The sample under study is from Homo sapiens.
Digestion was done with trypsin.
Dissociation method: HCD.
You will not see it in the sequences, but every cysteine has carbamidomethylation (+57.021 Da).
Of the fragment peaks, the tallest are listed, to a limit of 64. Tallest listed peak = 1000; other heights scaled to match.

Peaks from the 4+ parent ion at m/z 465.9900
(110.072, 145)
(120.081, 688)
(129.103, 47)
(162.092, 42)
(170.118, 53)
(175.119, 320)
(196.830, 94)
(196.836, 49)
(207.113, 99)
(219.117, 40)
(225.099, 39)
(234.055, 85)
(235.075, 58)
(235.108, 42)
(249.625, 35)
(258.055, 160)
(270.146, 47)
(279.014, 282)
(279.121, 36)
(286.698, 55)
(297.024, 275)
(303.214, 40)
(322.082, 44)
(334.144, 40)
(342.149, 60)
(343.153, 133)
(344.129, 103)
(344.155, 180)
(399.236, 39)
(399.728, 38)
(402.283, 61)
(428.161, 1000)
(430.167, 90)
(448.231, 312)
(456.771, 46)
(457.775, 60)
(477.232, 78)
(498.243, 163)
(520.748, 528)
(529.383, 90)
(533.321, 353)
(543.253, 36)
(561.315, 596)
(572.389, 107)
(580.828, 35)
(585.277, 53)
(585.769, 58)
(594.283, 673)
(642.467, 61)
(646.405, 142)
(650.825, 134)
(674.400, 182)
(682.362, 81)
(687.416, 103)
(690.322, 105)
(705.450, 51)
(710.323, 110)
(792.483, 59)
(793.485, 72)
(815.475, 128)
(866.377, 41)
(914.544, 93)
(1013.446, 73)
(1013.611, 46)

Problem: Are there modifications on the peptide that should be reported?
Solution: Nope.

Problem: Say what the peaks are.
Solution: y(1) (175.12), y(4) (498.24), y(4)++ (249.63), y(6) (710.32), y(8)++ (477.23), y(9)++ (520.75), y(10)++ (594.28), y(11)++ (650.83), b(4) (448.23), b(5) (561.32), b(6) (674.40), b(12)++ (682.36), y(10)-H2O++ (585.28), y(10)-NH3++ (585.77), a(5) (533.32), a(6) (646.41), int YA-CO (207.11), int YA (235.11), immonium H (110.07), immonium F (120.08)

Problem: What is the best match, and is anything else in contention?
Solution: RYAGLLFSSRPDAHDR
Confidence in the match: 90%

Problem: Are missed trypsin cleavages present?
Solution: missed=1; after R1.